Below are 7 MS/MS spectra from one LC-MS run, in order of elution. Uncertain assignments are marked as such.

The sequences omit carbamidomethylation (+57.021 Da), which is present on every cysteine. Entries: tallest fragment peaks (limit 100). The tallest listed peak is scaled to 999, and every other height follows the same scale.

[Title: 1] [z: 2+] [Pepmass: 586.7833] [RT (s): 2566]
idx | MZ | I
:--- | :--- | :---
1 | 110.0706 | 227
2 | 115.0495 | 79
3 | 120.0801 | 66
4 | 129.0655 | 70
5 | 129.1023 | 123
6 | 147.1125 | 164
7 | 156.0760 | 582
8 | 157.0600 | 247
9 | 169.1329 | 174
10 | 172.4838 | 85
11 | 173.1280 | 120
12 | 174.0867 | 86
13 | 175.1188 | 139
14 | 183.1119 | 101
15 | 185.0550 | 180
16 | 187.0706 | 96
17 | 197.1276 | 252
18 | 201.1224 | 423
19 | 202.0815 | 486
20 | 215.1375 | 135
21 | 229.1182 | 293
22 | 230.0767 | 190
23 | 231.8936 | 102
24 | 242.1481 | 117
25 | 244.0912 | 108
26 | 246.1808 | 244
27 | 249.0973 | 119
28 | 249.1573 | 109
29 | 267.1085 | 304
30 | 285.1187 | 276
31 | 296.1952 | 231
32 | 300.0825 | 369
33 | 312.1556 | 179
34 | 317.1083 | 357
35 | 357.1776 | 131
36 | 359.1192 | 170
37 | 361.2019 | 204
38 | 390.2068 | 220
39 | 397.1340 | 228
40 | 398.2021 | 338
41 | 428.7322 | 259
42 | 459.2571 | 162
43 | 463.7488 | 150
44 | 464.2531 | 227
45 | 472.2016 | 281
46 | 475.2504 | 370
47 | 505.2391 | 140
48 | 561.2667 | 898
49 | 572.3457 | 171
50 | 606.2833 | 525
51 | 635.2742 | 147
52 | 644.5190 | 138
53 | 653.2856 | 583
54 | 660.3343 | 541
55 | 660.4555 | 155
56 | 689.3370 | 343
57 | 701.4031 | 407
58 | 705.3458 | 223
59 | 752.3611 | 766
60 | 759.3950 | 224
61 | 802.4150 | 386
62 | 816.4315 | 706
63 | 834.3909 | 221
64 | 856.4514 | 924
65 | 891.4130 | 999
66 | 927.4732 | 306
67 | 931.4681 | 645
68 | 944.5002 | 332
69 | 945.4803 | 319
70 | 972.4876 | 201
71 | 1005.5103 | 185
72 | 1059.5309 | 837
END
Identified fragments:
- y1+, 156.0760
- y2+, 285.1187
- y3+, 398.2021
- y4+, 561.2667
- y5+, 660.3343
- y6+, 759.3950
- y7+, 856.4514
- y7++, 428.7322
- b2+, 202.0815
- b3+, 317.1083
- y2-H2O+, 267.1085
- b2-NH3+, 185.0550
- b3-NH3+, 300.0825
- b4-NH3+, 397.1340
- a2+, 174.0867
- int(PVV), 296.1952
- int(DPV), 312.1556
- int(PVVY), 459.2571
- int(PVVYL), 572.3457
- Imm-H, 110.0706
Peptide call: SNDPVVYLEH
Match probability: 99%
PTMs: none
Error: +0.9 ppm
Cleavages seen: 8 of 9
Measured neutral mass: 1171.552 Da
Residues the ladder does not order: S1-N2

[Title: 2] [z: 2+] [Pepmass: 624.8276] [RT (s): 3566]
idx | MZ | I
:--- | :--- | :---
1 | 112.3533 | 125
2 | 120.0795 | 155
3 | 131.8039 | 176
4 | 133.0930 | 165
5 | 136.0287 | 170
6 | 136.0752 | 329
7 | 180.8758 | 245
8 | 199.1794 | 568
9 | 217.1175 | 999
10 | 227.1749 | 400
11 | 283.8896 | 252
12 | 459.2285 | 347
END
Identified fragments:
- y2+, 217.1175
- b2+, 227.1749
- a2+, 199.1794
- Imm-Y, 136.0752
Peptide call: IIEQIGTYNPT
Match probability: 60%
Measured neutral mass: 1247.641 Da

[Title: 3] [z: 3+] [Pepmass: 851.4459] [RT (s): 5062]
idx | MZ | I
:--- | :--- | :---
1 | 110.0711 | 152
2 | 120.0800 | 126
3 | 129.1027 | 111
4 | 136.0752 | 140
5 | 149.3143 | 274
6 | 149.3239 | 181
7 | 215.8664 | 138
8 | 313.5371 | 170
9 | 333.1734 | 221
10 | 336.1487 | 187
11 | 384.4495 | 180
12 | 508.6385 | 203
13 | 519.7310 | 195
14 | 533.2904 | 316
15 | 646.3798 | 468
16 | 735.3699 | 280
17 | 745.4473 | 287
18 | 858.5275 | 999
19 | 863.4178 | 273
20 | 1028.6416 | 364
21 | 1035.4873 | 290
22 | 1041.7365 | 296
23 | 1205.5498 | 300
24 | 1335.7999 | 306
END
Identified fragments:
- y3+, 333.1734
- y5+, 533.2904
- y6+, 646.3798
- y7+, 745.4473
- y8+, 858.5275
- y10+, 1028.6416
- b6+, 735.3699
- b9+, 1035.4873
- y1-H2O+, 129.1027
- b11-H2O+, 1205.5498
- Imm-H, 110.0711
Peptide call: LEQNHLQGDSTVDSGILVLTVEGK
Match probability: 90%
PTMs: none
Error: +1.1 ppm
Cleavages seen: 8 of 23
Measured neutral mass: 2551.316 Da
Residues the ladder does not order: L1-L6, Q7-D9, S10-S14, G15-I16, T20-V21, E22-K24

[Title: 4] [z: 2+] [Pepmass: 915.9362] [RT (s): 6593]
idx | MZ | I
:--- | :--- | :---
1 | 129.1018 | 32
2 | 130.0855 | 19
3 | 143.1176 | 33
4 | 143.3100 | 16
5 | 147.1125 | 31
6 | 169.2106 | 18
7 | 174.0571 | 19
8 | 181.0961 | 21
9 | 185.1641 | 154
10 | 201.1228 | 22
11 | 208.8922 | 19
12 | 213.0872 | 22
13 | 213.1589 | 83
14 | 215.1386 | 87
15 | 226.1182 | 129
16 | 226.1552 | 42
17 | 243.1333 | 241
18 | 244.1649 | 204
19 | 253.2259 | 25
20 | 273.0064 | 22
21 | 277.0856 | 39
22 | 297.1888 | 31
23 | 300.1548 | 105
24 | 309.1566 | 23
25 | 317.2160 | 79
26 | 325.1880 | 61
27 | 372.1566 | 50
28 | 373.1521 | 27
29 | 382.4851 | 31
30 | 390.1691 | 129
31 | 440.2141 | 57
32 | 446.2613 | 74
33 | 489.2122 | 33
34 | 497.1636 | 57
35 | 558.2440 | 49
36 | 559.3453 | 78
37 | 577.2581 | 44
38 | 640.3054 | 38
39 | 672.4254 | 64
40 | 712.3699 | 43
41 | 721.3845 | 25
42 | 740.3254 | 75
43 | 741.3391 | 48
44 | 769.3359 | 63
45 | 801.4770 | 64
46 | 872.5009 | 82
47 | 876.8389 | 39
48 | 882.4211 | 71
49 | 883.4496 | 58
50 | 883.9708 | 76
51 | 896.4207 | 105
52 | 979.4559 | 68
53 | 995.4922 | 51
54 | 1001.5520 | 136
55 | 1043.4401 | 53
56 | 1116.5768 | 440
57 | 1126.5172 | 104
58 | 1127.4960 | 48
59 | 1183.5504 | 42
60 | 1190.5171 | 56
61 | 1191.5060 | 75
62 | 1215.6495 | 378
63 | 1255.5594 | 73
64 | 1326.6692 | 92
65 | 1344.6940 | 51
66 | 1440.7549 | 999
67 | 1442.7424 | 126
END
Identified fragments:
- y1+, 147.1125
- y2+, 244.1649
- y4+, 577.2581
- y5+, 740.3254
- y7+, 896.4207
- y8+, 1043.4401
- y9+, 1190.5171
- b2+, 213.1589
- y1-H2O+, 129.1018
- y1-NH3+, 130.0855
- y2-H2O+, 226.1552
- y8-CH4SO+, 979.4559
- y9-CH4SO+, 1126.5172
- y10-CH4SO+, 1255.5594
- a2+, 185.1641
Peptide call: VLEGLEFM(ox)GVYW(diox)DPK
Match probability: 40%
Measured neutral mass: 1829.858 Da

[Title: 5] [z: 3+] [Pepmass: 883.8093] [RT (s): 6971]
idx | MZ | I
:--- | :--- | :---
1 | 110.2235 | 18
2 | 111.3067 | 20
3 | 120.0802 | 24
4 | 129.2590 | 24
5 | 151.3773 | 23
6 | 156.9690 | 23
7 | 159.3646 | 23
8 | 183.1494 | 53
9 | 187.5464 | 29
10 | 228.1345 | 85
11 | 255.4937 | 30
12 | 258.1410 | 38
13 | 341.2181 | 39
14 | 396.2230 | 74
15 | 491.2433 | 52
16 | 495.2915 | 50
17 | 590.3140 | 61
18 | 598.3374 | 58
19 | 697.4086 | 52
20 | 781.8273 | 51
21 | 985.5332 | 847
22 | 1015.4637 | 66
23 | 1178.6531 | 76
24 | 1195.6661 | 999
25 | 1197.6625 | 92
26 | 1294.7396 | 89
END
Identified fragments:
- y4+, 491.2433
- y5+, 590.3140
- y8+, 985.5332
- y10+, 1195.6661
- y10++, 598.3374
- y11+, 1294.7396
- b2+, 228.1345
- b10+, 1015.4637
- y2-NH3+, 258.1410
- y10-NH3+, 1178.6531
- int(LVQ), 341.2181
- int(PK(ac)Q), 396.2230
- int(PK(ac)QV), 495.2915
Peptide call: LNNDDSVSGILVQVPLPK(ac)QVSEQK
Match probability: 40%
Measured neutral mass: 2648.406 Da

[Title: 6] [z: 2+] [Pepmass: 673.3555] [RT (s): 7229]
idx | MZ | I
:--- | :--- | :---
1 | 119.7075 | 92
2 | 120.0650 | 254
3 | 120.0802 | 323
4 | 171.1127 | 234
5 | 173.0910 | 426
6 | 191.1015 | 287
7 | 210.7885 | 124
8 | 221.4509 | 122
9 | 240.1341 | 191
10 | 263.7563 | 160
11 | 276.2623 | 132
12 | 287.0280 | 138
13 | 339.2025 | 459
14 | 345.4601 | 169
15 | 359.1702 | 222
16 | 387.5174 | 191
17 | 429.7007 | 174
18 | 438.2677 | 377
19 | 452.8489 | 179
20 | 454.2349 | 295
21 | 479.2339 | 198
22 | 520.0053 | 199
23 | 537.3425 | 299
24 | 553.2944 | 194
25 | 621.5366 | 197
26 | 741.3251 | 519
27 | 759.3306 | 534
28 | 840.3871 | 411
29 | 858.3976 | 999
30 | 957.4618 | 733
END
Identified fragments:
- y1+, 120.0650
- y2+, 191.1015
- b8+, 759.3306
- b9+, 858.3976
- b10+, 957.4618
- b8-H2O+, 741.3251
- b9-H2O+, 840.3871
- a2+, 173.0910
- int(AV), 171.1127
- int(PAA), 240.1341
- int(PAAV), 339.2025
- int(PAAVV), 438.2677
- Imm-F, 120.0802
Peptide call: EAGFDPAAVVVVAT
Match probability: 90%
PTMs: none
Error: +2.9 ppm
Cleavages seen: 5 of 13
Measured neutral mass: 1344.696 Da
Residues the ladder does not order: E1-A8

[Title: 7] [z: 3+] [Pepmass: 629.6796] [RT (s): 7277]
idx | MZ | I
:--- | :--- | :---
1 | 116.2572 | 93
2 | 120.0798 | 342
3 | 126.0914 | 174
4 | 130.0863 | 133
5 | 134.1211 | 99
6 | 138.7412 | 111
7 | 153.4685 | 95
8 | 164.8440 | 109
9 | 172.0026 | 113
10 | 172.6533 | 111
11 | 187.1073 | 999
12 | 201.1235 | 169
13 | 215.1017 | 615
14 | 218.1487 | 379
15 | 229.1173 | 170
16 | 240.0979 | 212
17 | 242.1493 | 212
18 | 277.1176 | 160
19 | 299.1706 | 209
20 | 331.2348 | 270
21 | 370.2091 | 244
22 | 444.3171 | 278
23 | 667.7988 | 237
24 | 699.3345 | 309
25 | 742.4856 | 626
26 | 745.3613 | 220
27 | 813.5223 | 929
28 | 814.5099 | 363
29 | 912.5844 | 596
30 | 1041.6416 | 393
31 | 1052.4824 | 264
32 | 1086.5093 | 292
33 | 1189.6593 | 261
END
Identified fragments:
- y2+, 218.1487
- y3+, 331.2348
- y4+, 444.3171
- y6+, 742.4856
- y7+, 813.5223
- y8+, 912.5844
- y9+, 1041.6416
- b2+, 215.1017
- b6+, 699.3345
- y1-NH3+, 130.0863
- y2-NH3+, 201.1235
- a2+, 187.1073
- int(VE), 229.1173
- int(AK(ac)), 242.1493
- int(FE), 277.1176
- int(K(ac)Q), 299.1706
- int(AK(ac)Q), 370.2091
- Imm-F, 120.0798
- Imm-K(ac)-NH3, 126.0914
Peptide call: DVVEQQFEVAK(ac)QIIAK
Match probability: 90%
PTMs: acetylation on K11
Error: +1.1 ppm
Cleavages seen: 9 of 15
Measured neutral mass: 1886.017 Da
Residues the ladder does not order: D1-V2, V3-Q6, K11-Q12, A15-K16

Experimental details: The biological source of the sample is Staphylococcus aureus. The proteins were cleaved with trypsin. Measured on Orbitrap Fusion Lumos.